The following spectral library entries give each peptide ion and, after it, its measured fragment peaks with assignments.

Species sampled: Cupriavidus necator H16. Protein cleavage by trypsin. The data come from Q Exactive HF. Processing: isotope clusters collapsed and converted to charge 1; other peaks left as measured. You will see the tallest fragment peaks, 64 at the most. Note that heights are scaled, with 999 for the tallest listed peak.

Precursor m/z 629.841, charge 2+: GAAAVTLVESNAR
101.07	181	a2
101.08	44	?
110.07	55	?
120.08	102	?
127.09	44	?
129.07	385	b2
129.10	119	?
133.04	48	?
136.08	83	?
143.08	81	internal AA
143.12	149	internal AV-CO
155.08	416	?
158.09	67	y1-NH3
171.11	62	internal AV
173.13	52	internal VT-CO
175.12	186	y1
183.11	80	internal VT-H2O
187.14	130	internal TL-CO
200.10	902	b3
201.13	85	internal VT
207.93	57	?
211.16	215	?
215.14	66	internal TL
226.12	167	?
228.13	64	?
228.36	47	?
242.15	62	internal AAV
243.15	279	a4
254.15	170	?
265.77	51	?
271.14	659	b4
271.18	72	?
299.17	82	?
320.29	46	?
325.19	142	?
342.21	157	a5
370.21	77	b5
434.23	51	?
447.23	211	y4
513.59	54	?
576.27	199	y5
675.34	463	y6
788.43	325	y7
889.48	999	y8
946.14	51	?
988.54	188	y9
989.53	73	?
1059.57	57	y10
Estimated probability: 99%